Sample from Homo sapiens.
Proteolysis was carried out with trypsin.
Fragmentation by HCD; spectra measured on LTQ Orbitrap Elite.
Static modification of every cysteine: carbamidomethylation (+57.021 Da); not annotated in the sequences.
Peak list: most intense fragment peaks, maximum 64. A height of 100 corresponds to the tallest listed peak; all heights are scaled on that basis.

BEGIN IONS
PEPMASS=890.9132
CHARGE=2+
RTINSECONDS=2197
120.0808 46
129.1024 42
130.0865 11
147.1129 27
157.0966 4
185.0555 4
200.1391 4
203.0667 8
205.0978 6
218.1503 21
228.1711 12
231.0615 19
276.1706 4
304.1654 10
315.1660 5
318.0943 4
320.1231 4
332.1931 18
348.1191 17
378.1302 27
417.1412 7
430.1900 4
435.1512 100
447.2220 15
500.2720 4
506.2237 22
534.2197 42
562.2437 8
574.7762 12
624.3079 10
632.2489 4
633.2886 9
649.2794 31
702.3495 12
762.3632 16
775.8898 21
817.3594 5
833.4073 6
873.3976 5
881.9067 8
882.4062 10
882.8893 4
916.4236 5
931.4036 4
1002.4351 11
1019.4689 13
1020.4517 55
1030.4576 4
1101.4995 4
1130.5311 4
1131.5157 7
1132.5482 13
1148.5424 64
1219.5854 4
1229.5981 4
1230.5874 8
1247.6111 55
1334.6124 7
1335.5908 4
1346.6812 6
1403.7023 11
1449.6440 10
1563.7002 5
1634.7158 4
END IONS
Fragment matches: y1 (147.1129) | y2 (218.1503) | y3 (332.1931) | y4 (447.2220) | y5 (562.2437) | y6 (649.2794) | y7 (762.3632) | y9 (1020.4517) | y10 (1148.5424) | y10²⁺ (574.7762) | y11 (1247.6111) | y11²⁺ (624.3079) | y12 (1346.6812) | y13 (1403.7023) | y13²⁺ (702.3495) | y14²⁺ (775.8898) | y15²⁺ (833.4073) | b2 (231.0615) | b3 (378.1302) | b4 (435.1512) | b5 (534.2197) | b6 (633.2886) | b9 (1019.4689) | b10 (1132.5482) | b11 (1219.5854) | b12 (1334.6124) | b13 (1449.6440) | b15 (1634.7158) | y1-H2O (129.1024) | y1-NH3 (130.0865) | y2-H2O (200.1391) | y3-NH3 (315.1660) | y4-NH3 (430.1900) | y6-NH3 (632.2489) | y10-H2O (1130.5311) | y10-NH3 (1131.5157) | y11-H2O (1229.5981) | y11-NH3 (1230.5874) | b4-H2O (417.1412) | b8-NH3 (873.3976) | b9-NH3 (1002.4351) | a2 (203.0667) | a5 (506.2237) | prec-H2O²⁺ (881.9067) | prec-NH3²⁺ (882.4062) | int(GV) (157.0966) | int(FG) (205.0978) | int(VK) (228.1711) | int(FGV) (304.1654) | int(SDD) (318.0943) | int(DFG) (320.1231) | int(KEEI) (500.2720) | F immonium (120.0808)
Putative peptide: DDFGVVKEEISDDNAK (high)
Mods: none | Elemental formula: C75H117N19O31 | Share of listed intensity explained: 94% | Cleavages seen: 14 of 15 | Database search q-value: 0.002 | From protein: Segment polarity protein dishevelled homolog DVL-3 (DVL3, Q92997) | Species: Homo sapiens | Specificity: one end was not made by the enzyme